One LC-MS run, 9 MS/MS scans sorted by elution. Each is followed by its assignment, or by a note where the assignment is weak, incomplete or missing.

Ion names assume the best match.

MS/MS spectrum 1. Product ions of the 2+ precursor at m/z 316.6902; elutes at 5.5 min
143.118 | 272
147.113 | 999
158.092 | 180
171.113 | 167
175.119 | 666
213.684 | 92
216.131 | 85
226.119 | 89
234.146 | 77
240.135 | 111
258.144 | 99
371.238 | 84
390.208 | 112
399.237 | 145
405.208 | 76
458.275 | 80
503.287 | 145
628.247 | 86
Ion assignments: no assignments
Suggested sequence: unassigned

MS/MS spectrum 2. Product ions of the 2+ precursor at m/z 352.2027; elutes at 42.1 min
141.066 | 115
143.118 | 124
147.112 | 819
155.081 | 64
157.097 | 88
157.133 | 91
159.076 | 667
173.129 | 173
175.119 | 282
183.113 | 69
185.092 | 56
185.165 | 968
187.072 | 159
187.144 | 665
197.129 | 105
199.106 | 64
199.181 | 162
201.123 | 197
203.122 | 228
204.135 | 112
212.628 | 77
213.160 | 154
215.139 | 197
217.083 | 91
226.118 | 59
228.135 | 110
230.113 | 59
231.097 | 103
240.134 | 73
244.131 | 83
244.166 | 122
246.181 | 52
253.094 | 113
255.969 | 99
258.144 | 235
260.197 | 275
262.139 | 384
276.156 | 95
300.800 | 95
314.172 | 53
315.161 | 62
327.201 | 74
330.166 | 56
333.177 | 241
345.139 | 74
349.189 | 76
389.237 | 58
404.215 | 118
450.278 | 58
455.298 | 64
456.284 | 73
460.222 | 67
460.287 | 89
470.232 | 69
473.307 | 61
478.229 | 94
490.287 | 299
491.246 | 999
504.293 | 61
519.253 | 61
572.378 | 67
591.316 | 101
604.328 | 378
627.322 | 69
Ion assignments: 147.112 -> y1 | 262.139 -> y2 | 333.177 -> y3 | 404.215 -> y4 | 491.246 -> y5 | 604.328 -> y6 | 213.160 -> b2 | 244.131 -> y2-H2O | 185.165 -> a2 | 230.113 -> internal-SAA | 345.139 -> internal-SAAD
Suggested sequence: VLSAADK (fairly high, 95%)
Theoretical neutral mass: 702.3912 Da | Bond coverage: 6 of 6 | Residues the ladder does not order: none

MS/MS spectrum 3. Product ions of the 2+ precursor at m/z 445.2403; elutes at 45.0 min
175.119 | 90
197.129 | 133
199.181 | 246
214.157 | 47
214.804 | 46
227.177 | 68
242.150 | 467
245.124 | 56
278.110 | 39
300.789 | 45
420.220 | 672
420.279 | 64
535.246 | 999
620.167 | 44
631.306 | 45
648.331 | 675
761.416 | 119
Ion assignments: 175.119 -> y1 | 420.220 -> y4 | 535.246 -> y5 | 648.331 -> y6 | 761.416 -> y7 | 242.150 -> b3 | 245.124 -> y2-NH3 | 631.306 -> y6-NH3 | 214.157 -> a3 | 199.181 -> internal-LL-CO | 227.177 -> internal-LL
Suggested sequence: GALLDGTSR (fairly high, 95%)
Theoretical neutral mass: 888.4665 Da | Bond coverage: 5 of 8 | Residues the ladder does not order: G1-A2, G6-S8

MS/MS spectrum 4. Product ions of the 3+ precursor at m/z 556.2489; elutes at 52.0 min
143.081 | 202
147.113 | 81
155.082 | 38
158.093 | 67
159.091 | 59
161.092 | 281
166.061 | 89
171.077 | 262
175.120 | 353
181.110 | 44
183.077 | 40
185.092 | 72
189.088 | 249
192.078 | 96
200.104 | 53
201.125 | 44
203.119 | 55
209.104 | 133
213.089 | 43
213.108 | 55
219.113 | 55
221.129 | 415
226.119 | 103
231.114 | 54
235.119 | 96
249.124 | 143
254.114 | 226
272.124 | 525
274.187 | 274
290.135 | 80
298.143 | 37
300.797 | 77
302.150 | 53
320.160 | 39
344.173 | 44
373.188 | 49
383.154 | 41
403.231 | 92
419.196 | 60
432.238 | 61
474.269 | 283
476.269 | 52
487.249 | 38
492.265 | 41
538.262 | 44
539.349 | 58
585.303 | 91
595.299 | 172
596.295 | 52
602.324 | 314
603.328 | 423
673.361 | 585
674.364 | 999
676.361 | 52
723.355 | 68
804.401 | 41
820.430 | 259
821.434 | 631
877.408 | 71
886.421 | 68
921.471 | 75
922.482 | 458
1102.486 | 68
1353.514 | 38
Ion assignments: no assignments
Suggested sequence: not identified
Some peaks fit a peptide that may have been co-isolated: STTFAQAEVR [z=2] - 175.120 -> y1 | 189.088 -> b2 | 274.187 -> y2 | 290.135 -> b3 | 403.231 -> y3 | 474.269 -> y4 | 602.324 -> y5 | 673.361 -> y6 | 820.430 -> y7

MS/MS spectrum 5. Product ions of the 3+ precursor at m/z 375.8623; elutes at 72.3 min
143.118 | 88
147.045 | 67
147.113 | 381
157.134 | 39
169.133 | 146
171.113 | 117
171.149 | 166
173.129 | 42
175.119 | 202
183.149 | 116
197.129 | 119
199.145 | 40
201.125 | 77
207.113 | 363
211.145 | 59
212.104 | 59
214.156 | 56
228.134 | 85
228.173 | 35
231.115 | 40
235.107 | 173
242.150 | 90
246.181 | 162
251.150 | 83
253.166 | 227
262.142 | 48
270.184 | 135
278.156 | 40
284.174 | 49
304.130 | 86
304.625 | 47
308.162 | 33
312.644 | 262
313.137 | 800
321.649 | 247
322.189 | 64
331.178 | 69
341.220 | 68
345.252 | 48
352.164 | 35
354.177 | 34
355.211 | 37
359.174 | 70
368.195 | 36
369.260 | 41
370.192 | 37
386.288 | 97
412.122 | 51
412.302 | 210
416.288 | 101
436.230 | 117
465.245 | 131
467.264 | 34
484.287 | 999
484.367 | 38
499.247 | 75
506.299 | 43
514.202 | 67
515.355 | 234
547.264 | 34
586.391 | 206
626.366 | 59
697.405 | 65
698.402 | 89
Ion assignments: no assignments
Suggested sequence: no peptide assigned

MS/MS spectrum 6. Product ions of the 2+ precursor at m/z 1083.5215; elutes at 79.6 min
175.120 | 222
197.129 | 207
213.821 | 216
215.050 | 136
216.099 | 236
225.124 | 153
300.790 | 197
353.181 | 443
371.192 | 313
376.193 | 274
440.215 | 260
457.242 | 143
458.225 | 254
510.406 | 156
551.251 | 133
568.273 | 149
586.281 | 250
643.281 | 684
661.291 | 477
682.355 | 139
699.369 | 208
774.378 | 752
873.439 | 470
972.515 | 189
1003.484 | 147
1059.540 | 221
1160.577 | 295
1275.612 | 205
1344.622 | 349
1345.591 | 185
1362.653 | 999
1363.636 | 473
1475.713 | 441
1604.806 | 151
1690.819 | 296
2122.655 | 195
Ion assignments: no assignments
Suggested sequence: no confident match

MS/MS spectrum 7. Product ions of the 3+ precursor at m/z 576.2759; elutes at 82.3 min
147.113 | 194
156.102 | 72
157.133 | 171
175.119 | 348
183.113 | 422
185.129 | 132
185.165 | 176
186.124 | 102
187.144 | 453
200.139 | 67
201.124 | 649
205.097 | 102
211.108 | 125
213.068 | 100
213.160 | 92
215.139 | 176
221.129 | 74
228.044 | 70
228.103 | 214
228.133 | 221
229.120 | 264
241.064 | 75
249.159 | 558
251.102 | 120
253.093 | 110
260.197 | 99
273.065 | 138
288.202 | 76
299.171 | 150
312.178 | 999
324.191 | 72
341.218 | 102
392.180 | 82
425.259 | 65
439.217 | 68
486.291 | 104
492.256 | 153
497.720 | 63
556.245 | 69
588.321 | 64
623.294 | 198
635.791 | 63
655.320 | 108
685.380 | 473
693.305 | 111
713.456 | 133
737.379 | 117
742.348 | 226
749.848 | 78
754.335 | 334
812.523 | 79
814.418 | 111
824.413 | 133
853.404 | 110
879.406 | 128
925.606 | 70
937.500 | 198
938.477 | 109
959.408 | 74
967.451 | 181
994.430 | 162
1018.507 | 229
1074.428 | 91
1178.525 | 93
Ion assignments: no assignments
Suggested sequence: not identified
Some peaks fit a peptide that may have been co-isolated: LNLVVKPLEK [z=2] - 147.113 -> y1 | 228.133 -> b2 | 341.218 -> b3 | 486.291 -> y4 | 713.456 -> y6 | 812.523 -> y7 | 925.606 -> y8

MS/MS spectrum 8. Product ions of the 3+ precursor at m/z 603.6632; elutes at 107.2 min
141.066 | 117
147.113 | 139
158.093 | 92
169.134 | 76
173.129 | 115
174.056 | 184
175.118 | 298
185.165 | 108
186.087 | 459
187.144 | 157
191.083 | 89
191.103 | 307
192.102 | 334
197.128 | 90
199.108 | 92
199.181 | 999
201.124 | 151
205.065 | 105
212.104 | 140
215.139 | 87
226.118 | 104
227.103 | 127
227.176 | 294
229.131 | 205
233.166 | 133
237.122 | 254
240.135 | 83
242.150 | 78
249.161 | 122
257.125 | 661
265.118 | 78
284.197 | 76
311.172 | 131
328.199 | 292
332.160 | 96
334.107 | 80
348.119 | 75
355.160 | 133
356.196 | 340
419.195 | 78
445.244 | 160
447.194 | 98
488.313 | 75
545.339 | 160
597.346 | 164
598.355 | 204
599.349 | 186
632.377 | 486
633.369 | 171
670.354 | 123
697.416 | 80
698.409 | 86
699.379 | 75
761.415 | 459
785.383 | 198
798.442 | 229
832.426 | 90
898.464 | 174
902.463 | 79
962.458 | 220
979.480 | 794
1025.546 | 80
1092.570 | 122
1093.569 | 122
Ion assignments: 147.113 -> y1 | 670.354 -> y6 | 785.383 -> y7 | 898.464 -> y8 | 699.379 -> b6 | 798.442 -> b7 | 1093.569 -> y10-NH3 | 201.124 -> a2
Suggested sequence: DLKLDNVLLDSEGHIK (medium, 80%); else something unlisted (very low, 20%)

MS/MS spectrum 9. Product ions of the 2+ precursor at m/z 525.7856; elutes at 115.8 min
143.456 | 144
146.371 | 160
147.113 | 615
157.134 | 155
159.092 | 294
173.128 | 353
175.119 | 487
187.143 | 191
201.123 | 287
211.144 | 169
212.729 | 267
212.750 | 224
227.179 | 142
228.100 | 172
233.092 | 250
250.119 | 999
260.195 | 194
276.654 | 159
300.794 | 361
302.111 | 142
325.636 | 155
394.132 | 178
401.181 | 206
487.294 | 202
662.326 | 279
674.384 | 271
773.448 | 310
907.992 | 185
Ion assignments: no assignments
Suggested sequence: unknown

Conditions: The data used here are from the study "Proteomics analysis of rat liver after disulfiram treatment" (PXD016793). organism=Rattus norvegicus. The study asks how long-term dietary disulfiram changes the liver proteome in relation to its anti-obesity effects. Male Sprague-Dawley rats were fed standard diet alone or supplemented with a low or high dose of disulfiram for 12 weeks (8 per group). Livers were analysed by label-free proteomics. Sample details: strain: Sprague-Dawley; material: liver; treatment: disulfiram; dose: 100 mg/kg body weight; medium: standard diet; time: 12 weeks. Cleaved with trypsin. Spectra from Q Exactive, fragmentation method HCD.